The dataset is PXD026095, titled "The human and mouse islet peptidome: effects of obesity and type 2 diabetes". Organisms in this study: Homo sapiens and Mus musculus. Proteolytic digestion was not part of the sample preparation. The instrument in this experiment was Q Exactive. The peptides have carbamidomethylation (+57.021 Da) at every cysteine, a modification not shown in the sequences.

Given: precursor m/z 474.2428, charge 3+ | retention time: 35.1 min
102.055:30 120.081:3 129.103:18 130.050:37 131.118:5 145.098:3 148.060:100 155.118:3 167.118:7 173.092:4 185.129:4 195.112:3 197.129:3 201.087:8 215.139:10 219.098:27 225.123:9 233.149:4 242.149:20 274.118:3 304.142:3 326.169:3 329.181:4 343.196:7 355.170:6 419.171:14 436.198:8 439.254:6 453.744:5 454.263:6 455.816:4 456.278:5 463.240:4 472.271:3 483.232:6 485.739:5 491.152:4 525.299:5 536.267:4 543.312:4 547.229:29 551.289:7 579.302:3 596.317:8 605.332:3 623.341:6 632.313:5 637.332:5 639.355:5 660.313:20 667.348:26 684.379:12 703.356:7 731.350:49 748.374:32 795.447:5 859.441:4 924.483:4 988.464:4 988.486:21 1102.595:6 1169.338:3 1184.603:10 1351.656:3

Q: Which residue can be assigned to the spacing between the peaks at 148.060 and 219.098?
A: Observed 71.038, residue mass 71.037, matched to alanine (A).

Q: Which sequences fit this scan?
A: RM[Oxidation]DQLAKELTAE
Est. probability: 0.99

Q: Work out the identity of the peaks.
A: y1 (148.06) | b6 (731.35) | y1-H2O (130.05) | Imm-E (102.06) | b4 (547.23) | y2 (219.10) | b6-CH4SO (667.35) | b8 (988.49) | internal QL (242.15) | b5 (660.31) | b3 (419.17) | b10-H2O (1184.60) | internal LT (215.14) | b5-CH4SO (596.32) | y2-H2O (201.09) | a6 (703.36) | b9++ (551.29) | b4-CH4SO (483.23) | b3-CH4SO (355.17) | b7-CH4SO (795.45) | b8-H2O++ (485.74) | b11++ (637.33) | internal LA (185.13) | b8-CH4SO (924.48) | b7 (859.44) | internal AKE (329.18) | internal TA (173.09) | b2 (304.14) | b4++ (274.12) | internal LT-H2O (197.13) | internal TA-CO (145.10)